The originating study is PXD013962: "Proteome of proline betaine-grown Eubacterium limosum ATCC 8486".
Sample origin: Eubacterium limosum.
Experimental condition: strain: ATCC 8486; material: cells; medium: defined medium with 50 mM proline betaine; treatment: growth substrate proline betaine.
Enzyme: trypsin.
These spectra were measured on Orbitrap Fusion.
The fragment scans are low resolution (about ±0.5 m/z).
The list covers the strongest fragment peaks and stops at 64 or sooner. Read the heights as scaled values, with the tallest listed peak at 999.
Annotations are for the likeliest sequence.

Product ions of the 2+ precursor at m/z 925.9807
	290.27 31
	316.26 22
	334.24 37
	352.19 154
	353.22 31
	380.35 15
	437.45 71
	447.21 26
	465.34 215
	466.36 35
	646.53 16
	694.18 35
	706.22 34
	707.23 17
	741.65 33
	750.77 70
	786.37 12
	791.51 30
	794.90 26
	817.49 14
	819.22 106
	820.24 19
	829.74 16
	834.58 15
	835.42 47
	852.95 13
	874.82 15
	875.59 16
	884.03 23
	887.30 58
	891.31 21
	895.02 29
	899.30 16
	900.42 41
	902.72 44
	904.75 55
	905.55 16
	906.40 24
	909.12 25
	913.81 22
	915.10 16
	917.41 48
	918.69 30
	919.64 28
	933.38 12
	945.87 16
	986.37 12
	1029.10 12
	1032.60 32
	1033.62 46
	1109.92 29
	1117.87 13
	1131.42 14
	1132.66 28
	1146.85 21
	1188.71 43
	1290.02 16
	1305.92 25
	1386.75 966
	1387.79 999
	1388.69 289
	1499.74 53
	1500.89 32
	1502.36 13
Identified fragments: y_12 13C (1387.79), y_12 (1386.75), b_4 (465.34), b_3 (352.19), y_14++ (819.22), a_4 (437.45), y_13 (1499.74), y_10 (1188.71), b_9-H2O (900.42), b_3-H2O (334.24), b_4 13C (466.36), y_5 (706.22), y_8 (1032.60), y_13 13C (1500.89), b_3 13C (353.22), b_9 (918.69), a_8 (791.51), b_4-H2O (447.21), b_12 (1305.92), y_5 13C (707.23)
ID: ITHIPTGVVVQC(cam)QNER
Reliability: high, 99%
Other possibilities: none found
Monoisotopic mass: 1849.9469 Da; Error: -0.0 ppm; Bonds covered: 8 of 15; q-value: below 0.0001; Species: Eubacterium limosum; Observed mass: 1849.947 Da